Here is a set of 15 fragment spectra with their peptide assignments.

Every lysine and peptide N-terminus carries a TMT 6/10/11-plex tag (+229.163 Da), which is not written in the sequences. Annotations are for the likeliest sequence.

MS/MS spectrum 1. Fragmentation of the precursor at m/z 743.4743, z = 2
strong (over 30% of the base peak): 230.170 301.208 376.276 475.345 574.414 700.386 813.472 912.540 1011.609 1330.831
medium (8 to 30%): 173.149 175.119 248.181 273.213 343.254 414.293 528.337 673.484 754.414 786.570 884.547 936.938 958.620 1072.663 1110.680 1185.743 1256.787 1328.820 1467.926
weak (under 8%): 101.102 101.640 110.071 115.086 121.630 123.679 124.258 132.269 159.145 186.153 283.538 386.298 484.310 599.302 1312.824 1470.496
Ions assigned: {"230.170": "whole tag", "273.213": "a1+", "301.208": "b1+", "376.276": "y1+", "386.298": "a2+", "414.293": "b2+", "475.345": "y2+", "528.337": "b3+", "574.414": "y3+", "673.484": "y4+", "700.386": "b5+", "786.570": "y5+", "813.472": "b6+", "884.547": "a7+", "912.540": "b7+", "958.620": "y7+", "1011.609": "b8+", "1072.663": "y8+", "1110.680": "b9+", "1185.743": "y9+"}
Candidates:
#1 ALNGDLVVVK (99%)
Calculated monoisotopic mass: 1484.9332 Da
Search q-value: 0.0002
Observed mass: 1484.934 Da
Order not fixed by the main ion series: G4-D5

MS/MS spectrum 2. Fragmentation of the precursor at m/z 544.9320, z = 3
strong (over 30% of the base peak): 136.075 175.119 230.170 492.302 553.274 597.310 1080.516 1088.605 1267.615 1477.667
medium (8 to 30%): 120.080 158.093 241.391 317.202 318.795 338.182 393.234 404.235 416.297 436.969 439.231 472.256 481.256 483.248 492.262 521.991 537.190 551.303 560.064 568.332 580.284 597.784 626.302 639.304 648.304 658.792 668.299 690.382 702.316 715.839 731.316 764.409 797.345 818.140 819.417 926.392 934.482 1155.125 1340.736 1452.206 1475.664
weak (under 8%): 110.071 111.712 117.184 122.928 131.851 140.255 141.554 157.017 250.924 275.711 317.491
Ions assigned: {"120.080": "Imm-F", "136.075": "Imm-Y", "158.093": "y1-NH3+", "175.119": "y1+", "230.170": "whole tag", "317.202": "b1+", "338.182": "y2+", "404.235": "b2+", "439.231": "y3+", "483.248": "b6++", "551.303": "b3+", "553.274": "y4+", "597.784": "b8++", "639.304": "b9-H2O++", "648.304": "b9++", "658.792": "y10++", "668.299": "y5+", "690.382": "b4-NH3+", "797.345": "y6+", "819.417": "b5-NH3+", "926.392": "y7+", "1080.516": "b7+"}
Candidates:
#1 SSFREEDNTYR (99%)
Calculated monoisotopic mass: 1631.7743 Da
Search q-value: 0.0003
Observed mass: 1631.774 Da
Order not fixed by the main ion series: none

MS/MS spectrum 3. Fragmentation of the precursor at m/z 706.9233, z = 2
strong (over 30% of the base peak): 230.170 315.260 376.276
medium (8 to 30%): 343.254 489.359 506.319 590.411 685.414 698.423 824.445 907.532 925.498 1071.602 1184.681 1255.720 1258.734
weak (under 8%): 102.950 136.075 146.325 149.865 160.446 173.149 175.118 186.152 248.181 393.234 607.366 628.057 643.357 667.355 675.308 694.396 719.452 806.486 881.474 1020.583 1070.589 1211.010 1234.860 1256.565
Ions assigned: {"136.075": "Imm-Y", "230.170": "whole tag", "315.260": "a1+", "343.254": "b1+", "376.276": "y1+", "489.359": "y2+", "506.319": "b2+", "590.411": "y3+", "607.366": "b3+", "694.396": "b4+", "719.452": "y4+", "806.486": "y5+", "907.532": "y6+", "1070.589": "y7+"}
Candidates:
#1 IYTSETIK (99%)
Calculated monoisotopic mass: 1411.8328 Da
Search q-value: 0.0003
Observed mass: 1411.832 Da
Order not fixed by the main ion series: none

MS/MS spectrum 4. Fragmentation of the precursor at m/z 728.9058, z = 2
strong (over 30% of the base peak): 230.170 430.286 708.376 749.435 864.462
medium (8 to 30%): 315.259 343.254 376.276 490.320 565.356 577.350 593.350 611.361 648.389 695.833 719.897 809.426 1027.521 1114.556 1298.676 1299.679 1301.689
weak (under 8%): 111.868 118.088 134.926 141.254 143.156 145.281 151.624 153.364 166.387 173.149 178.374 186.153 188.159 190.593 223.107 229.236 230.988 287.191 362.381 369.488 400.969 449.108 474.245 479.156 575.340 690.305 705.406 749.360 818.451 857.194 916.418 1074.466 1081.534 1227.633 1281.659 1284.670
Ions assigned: {"230.170": "whole tag", "315.259": "a1+", "343.254": "b1+", "376.276": "y1+", "430.286": "b2+", "490.320": "y2+", "565.356": "a3+", "575.340": "b3-H2O+", "577.350": "y3+", "593.350": "b3+", "648.389": "y4+", "708.376": "b4+", "719.897": "p-H2O++", "749.435": "y5+", "809.426": "b5+", "864.462": "y6+", "1027.521": "y7+", "1081.534": "b8+", "1114.556": "y8+"}
Candidates:
#1 LSYDTASNK (99%)
Calculated monoisotopic mass: 1455.7975 Da
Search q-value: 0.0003
Observed mass: 1455.797 Da
Order not fixed by the main ion series: none

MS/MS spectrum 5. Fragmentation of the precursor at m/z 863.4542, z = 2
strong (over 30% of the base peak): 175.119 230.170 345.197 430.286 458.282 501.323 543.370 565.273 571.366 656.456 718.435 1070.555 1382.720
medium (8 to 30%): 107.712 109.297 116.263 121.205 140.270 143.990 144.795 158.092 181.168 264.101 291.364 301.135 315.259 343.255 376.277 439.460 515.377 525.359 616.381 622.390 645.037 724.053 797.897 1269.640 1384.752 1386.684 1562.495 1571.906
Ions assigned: {"158.092": "y1-NH3+", "175.119": "y1+", "230.170": "whole tag", "345.197": "b1+", "430.286": "a2+", "458.282": "b2+", "543.370": "a3+", "565.273": "y5+", "571.366": "b3+", "718.435": "b4+"}
Candidates:
#1 DILFVTQDGEGFR (99%)
Calculated monoisotopic mass: 1724.8936 Da
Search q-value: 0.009
Observed mass: 1724.894 Da
Order not fixed by the main ion series: V5-D8, G9-F12

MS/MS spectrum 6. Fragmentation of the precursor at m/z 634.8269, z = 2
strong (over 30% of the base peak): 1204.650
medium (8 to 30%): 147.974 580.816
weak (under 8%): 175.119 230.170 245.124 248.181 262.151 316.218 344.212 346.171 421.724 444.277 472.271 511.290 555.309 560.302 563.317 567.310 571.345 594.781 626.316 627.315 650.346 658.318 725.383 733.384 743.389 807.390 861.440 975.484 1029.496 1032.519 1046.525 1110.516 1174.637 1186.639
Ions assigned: {"175.119": "y1+", "230.170": "whole tag", "245.124": "y2-NH3+", "262.151": "y2+", "316.218": "a1+", "344.212": "b1+", "346.171": "y3-NH3+", "444.277": "a2+", "472.271": "b2+", "555.309": "b3-CH4SO+", "563.317": "y5+", "626.316": "p-NH3++", "650.346": "y6+", "733.384": "y7-CH4SO+", "743.389": "b5-CH4SO+", "807.390": "b5+", "861.440": "y8-CH4SO+"}
Candidates:
#1 NQM(+15.99)STVTSR (90%)
Calculated monoisotopic mass: 1267.6393 Da
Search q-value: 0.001
Observed mass: 1267.639 Da
Order not fixed by the main ion series: V6-T7

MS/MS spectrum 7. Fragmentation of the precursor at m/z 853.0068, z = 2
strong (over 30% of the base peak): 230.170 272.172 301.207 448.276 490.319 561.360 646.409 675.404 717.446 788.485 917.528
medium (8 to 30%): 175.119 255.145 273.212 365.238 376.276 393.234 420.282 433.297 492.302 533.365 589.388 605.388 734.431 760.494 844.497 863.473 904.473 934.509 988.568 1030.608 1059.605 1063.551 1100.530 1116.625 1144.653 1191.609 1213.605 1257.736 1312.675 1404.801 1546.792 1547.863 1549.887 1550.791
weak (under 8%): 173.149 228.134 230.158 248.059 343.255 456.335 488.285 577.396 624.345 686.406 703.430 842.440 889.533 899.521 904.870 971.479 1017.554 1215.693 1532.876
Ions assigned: {"228.134": "internal-IN", "230.170": "whole tag", "273.212": "a1+", "301.207": "b1+", "376.276": "y1+", "420.282": "a2+", "433.297": "y2+", "448.276": "b2+", "488.285": "internal-FINL", "490.319": "y3+", "533.365": "a3+", "561.360": "b3+", "589.388": "y4+", "646.409": "y5+", "675.404": "b4+", "717.446": "y6+", "760.494": "a5+", "788.485": "b5+", "844.497": "p-NH3++", "889.533": "a6+", "899.521": "b6-H2O+", "917.528": "b6+", "988.568": "b7+", "1030.608": "y9+", "1059.605": "b8+", "1116.625": "b9+", "1144.653": "y10+", "1215.693": "b10+", "1257.736": "y11+", "1404.801": "y12+"}
Candidates:
#1 AFINLEAAGVGGK (99%)
Calculated monoisotopic mass: 1703.9976 Da
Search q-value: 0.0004
Observed mass: 1703.999 Da
Order not fixed by the main ion series: none

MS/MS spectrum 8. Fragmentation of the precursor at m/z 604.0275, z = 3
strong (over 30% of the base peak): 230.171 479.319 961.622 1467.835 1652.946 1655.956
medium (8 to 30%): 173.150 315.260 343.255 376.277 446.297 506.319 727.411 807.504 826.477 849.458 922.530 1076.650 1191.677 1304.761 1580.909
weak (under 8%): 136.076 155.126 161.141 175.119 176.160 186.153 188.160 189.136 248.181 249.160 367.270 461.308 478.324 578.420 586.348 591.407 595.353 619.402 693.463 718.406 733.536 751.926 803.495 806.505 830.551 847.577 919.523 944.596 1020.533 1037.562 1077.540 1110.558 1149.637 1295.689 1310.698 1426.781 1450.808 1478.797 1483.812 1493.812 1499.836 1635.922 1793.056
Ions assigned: {"136.076": "Imm-Y", "230.171": "whole tag", "315.260": "a1+", "343.255": "b1+", "367.270": "y2++", "376.277": "y1+", "478.324": "a2+", "506.319": "b2+", "591.407": "a3+", "619.402": "b3+", "733.536": "y2+", "830.551": "y3-NH3+", "847.577": "y3+", "849.458": "b5+", "944.596": "y4-NH3+", "961.622": "y4+", "1076.650": "y5+", "1077.540": "b7+", "1191.677": "y6+", "1304.761": "y7+", "1450.808": "y8-NH3+", "1467.835": "y8+"}
Candidates:
#1 IYIDDNNKK (99%)
Calculated monoisotopic mass: 1809.0605 Da
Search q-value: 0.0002
Observed mass: 1809.061 Da
Order not fixed by the main ion series: none

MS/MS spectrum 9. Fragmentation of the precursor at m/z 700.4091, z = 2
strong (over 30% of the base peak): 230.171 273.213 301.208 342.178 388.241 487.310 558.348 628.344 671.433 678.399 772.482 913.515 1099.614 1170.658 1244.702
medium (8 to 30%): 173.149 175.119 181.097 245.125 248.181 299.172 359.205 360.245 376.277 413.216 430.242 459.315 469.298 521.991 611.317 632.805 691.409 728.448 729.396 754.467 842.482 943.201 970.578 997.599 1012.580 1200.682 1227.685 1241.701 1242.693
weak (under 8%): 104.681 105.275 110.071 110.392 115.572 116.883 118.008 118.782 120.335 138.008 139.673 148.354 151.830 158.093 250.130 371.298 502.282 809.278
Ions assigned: {"158.093": "y1-NH3+", "175.119": "y1+", "230.171": "whole tag", "245.125": "y2-NH3+", "273.213": "a1+", "301.208": "b1+", "342.178": "y3-NH3+", "359.205": "y3+", "360.245": "a2+", "388.241": "b2+", "413.216": "y4-NH3+", "430.242": "y4+", "459.315": "a3+", "469.298": "b3-H2O+", "487.310": "b3+", "558.348": "b4+", "611.317": "y6-NH3+", "628.344": "y6+", "671.433": "b5+", "691.409": "p-H2O++", "729.396": "y7+", "754.467": "b6-H2O+", "772.482": "b6+", "842.482": "y8+", "913.515": "y9+", "970.578": "b8+", "1012.580": "y10+", "1099.614": "y11+"}
Candidates:
#1 ASVALTPTAPSR (99%)
Calculated monoisotopic mass: 1398.8034 Da
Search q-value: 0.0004
Observed mass: 1398.804 Da
Order not fixed by the main ion series: P7-T8, P10-S11

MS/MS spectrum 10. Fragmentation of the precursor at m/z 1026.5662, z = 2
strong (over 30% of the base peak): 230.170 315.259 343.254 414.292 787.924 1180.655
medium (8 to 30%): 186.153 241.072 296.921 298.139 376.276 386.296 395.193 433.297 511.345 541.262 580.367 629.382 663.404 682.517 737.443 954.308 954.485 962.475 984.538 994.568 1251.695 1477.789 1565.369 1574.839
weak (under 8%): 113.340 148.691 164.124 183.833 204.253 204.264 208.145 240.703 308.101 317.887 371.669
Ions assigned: {"230.170": "whole tag", "298.139": "internal-PEA", "315.259": "a1+", "343.254": "b1+", "376.276": "y1+", "386.296": "a2+", "395.193": "internal-APPE", "414.292": "b2+", "433.297": "y2+", "511.345": "b3+", "580.367": "y3+", "663.404": "y4-CH4SO+", "737.443": "b5+", "984.538": "y7-CH4SO+", "994.568": "p-CH4SO++", "1180.655": "y9-CH4SO+", "1251.695": "y10-CH4SO+", "1477.789": "y12-CH4SO+", "1574.839": "y13-CH4SO+"}
Candidates:
#1 IAPPEAPVTGYM(+15.99)FGK (99%)
Calculated monoisotopic mass: 2051.1167 Da
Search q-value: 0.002
Observed mass: 2051.118 Da
Order not fixed by the main ion series: P4-E5, A6-M12

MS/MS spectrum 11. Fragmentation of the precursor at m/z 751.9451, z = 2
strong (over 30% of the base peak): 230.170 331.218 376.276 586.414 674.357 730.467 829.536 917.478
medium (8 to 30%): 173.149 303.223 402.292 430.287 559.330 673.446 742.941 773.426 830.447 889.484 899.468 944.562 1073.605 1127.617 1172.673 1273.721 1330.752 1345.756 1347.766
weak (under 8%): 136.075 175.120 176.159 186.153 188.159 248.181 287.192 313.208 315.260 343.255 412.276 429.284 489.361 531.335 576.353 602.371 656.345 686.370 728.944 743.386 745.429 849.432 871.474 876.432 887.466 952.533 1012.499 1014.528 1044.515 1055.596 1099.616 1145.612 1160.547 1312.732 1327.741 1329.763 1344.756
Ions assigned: {"230.170": "whole tag", "303.223": "a1+", "331.218": "b1+", "376.276": "y1+", "402.292": "a2+", "412.276": "b2-H2O+", "430.287": "b2+", "489.361": "y2+", "531.335": "a3+", "559.330": "b3+", "586.414": "y3+", "656.345": "b4-H2O+", "673.446": "y4+", "674.357": "b4+", "730.467": "y5+", "742.941": "p-H2O++", "745.429": "a5+", "773.426": "b5+", "829.536": "y6+", "830.447": "b6+", "889.484": "a7+", "899.468": "b7-H2O+", "917.478": "b7+", "944.562": "y7+", "1014.528": "b8+", "1055.596": "y8-H2O+", "1073.605": "y8+", "1099.616": "a9+", "1127.617": "b9+", "1172.673": "y9+"}
Candidates:
#1 TVEDVGSPLK (99%)
Calculated monoisotopic mass: 1501.8758 Da
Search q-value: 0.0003
Observed mass: 1501.876 Da
Order not fixed by the main ion series: none

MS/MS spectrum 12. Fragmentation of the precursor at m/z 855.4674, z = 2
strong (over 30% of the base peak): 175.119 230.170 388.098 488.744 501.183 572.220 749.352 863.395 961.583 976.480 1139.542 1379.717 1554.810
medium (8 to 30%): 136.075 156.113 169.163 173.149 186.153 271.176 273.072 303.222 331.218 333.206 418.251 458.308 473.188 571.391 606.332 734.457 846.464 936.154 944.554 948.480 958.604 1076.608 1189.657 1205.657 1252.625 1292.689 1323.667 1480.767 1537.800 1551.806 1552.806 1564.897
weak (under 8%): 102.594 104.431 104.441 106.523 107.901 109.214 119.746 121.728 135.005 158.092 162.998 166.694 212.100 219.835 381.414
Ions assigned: {"136.075": "Imm-Y", "158.092": "y1-NH3+", "175.119": "y1+", "230.170": "whole tag", "271.176": "y2-NH3+", "303.222": "a1+", "331.218": "b1+", "418.251": "b2+", "458.308": "y4+", "571.391": "y5+", "734.457": "y6+", "749.352": "b5+", "846.464": "p-H2O++", "863.395": "b6+", "944.554": "y8-NH3+", "948.480": "a7+", "961.583": "y8+", "976.480": "b7+", "1076.608": "y9+", "1139.542": "b8+", "1205.657": "y10+", "1252.625": "b9+", "1292.689": "y11+", "1323.667": "b10+", "1379.717": "y12+"}
Candidates:
#1 TSSEDNLYLAVLR (99%)
Calculated monoisotopic mass: 1708.9199 Da
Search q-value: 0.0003
Observed mass: 1708.920 Da
Order not fixed by the main ion series: V11-L12

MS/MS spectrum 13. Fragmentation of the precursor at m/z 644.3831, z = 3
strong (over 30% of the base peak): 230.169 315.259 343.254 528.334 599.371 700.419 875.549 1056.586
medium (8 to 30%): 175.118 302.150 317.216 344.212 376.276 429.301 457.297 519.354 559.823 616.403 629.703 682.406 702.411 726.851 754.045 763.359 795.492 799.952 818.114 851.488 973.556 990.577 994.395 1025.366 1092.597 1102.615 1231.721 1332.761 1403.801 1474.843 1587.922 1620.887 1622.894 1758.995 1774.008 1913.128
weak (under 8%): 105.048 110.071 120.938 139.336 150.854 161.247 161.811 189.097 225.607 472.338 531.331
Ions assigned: {"175.118": "y1+", "230.169": "whole tag", "317.216": "y3++", "344.212": "b1+", "429.301": "a2+", "457.297": "b2+", "528.334": "b3+", "559.823": "y7++", "599.371": "b4+", "616.403": "y3-NH3+", "682.406": "b5-H2O+", "700.419": "b5+", "702.411": "y10++", "795.492": "b6-H2O+", "875.549": "y5+", "973.556": "y6-NH3+", "990.577": "y6+", "1056.586": "b8+", "1231.721": "y8+", "1332.761": "y9+", "1403.801": "y10+", "1474.843": "y11+", "1587.922": "y12+"}
Candidates:
#1 NLAATLQDIETKR (99%)
Calculated monoisotopic mass: 1930.1253 Da
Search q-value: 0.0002
Observed mass: 1930.127 Da
Order not fixed by the main ion series: I9-E10, T11-K12

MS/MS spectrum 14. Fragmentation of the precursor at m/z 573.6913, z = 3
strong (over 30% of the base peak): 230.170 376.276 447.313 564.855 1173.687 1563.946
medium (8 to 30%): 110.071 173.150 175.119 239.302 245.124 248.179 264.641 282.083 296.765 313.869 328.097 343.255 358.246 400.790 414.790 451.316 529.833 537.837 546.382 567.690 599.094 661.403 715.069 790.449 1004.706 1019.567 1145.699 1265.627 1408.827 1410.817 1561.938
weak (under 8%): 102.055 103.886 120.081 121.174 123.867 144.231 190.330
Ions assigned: {"102.055": "Imm-E", "230.170": "whole tag", "358.246": "b2++", "376.276": "y1+", "414.790": "b3++", "447.313": "y2+", "529.833": "b5++", "546.382": "y3+", "567.690": "p-H2O+++", "661.403": "y4+", "790.449": "y5+", "1145.699": "a6+", "1173.687": "b6+"}
Candidates:
#1 KQLTEDVAK (99%)
Calculated monoisotopic mass: 1718.0547 Da
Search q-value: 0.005
Observed mass: 1718.052 Da
Order not fixed by the main ion series: K1-Q2

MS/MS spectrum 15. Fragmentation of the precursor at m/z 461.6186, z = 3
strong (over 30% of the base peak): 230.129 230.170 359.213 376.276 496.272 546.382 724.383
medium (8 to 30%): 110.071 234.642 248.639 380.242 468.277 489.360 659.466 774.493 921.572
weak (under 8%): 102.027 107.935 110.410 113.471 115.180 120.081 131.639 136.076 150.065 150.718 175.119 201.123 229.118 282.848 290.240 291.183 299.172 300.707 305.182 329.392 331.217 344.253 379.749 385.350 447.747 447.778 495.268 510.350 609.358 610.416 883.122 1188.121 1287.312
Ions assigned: {"110.071": "Imm-H", "201.123": "internal-ID-CO", "229.118": "internal-ID", "230.170": "whole tag", "248.639": "b2++", "305.182": "b3++", "331.217": "a1+", "359.213": "b1+", "376.276": "y1+", "447.747": "b6++", "468.277": "a2+", "489.360": "y2+", "496.272": "b2+", "546.382": "y3+", "609.358": "b3+", "659.466": "y4+", "724.383": "b4+", "774.493": "y5+"}
Candidates:
#1 EHIDLGIK (99%)
Calculated monoisotopic mass: 1381.8335 Da
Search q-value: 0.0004
Observed mass: 1381.834 Da
Order not fixed by the main ion series: none

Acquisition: The biological material was derived from Canis lupus familiaris. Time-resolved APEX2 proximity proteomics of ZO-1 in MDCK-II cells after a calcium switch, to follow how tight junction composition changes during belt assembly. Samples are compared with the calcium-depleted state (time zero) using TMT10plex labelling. Enzyme used for proteolysis: trypsin. Tandem mass spectra were obtained on Orbitrap Fusion Lumos.